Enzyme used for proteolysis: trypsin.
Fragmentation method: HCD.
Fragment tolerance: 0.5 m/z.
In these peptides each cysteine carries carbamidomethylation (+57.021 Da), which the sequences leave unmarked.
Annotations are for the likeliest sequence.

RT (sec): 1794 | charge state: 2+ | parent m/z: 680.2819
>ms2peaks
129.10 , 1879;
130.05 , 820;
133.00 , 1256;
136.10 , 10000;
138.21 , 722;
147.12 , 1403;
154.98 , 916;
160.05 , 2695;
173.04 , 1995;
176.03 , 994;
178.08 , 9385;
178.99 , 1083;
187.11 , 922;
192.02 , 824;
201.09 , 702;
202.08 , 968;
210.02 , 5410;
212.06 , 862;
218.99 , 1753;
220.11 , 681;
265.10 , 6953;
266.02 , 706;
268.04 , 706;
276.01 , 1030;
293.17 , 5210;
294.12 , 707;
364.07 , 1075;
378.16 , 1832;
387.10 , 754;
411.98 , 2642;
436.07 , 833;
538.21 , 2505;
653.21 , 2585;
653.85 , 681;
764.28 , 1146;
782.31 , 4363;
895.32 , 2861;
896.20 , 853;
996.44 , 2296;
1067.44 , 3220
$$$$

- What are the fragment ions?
  y1 +K at 147.12; y3 +CA at 378.16; y4 +C at 538.21; y5 +D at 653.21; y6 +E at 782.31; y7 +L at 895.32; y8 +T at 996.44; y9 +A at 1067.44; b2 +YE at 293.17; b3 +A at 364.07; y1-H2O at 129.10; y2-NH3 at 201.09; y6-H2O at 764.28; a2 at 265.10; y7 iso1 at 896.20

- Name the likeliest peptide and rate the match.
  YEATLEDCCAK - almost certain, 99%

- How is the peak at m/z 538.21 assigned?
  m/z: 538.21 | Ion: y4 | Description: the last 4 residues (CCAK), charge 1+